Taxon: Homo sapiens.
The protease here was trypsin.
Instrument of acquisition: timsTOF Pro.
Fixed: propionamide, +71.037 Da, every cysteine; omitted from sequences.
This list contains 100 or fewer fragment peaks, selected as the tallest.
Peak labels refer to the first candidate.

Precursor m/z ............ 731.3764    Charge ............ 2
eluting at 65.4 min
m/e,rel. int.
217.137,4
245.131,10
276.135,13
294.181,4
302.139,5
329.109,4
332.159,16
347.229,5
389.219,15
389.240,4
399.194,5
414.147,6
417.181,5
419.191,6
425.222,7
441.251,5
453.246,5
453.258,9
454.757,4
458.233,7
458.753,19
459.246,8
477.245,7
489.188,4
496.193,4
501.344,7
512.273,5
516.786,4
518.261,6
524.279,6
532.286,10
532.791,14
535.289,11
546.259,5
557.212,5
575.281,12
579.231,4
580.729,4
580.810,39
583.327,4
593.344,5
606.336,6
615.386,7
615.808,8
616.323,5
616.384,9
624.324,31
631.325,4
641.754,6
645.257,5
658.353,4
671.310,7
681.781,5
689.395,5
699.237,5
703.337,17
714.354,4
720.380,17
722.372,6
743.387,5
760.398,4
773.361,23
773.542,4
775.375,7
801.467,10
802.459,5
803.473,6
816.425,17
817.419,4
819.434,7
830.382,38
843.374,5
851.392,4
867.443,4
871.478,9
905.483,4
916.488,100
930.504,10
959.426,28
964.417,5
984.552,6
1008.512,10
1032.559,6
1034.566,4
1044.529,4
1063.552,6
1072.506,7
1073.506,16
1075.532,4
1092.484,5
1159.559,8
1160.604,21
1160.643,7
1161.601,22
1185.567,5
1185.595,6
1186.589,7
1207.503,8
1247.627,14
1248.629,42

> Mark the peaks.
916.488 (y9+) | 580.810 (y11++) | 624.324 (y12++) | 1161.601 (y11+ isotope) | 1160.604 (y11+) | 458.753 (y9++) | 720.380 (y7+) | 703.337 (y7-NH3+) | 332.159 (SPF internal) | 1247.627 (y12+) | 535.289 (y5+) | 532.286 (y10++) | 615.808 (y12-NH3++) | 819.434 (y8+) | 518.261 (y5-NH3+) | 1063.552 (y10+) | 722.372 (p-H2O++) | 606.336 (y6+) | 399.194 (b4+) | 441.251 (PFPV internal) | 347.229 (y3+) | 302.139 (b3+) | 546.259 (b5+)

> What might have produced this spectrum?
DVSPFPVNAGMTVK
Est. probability: 99%
Likely co-fragmented peptide: FQLLEGPPESMGR/2 at m/z 730.87, with 276.135 (b2+) | 389.219 (b3+) | 773.361 (y7+) | 830.382 (y8+) | 959.426 (y9+) | 1072.506 (y10+) | 1185.595 (y11+)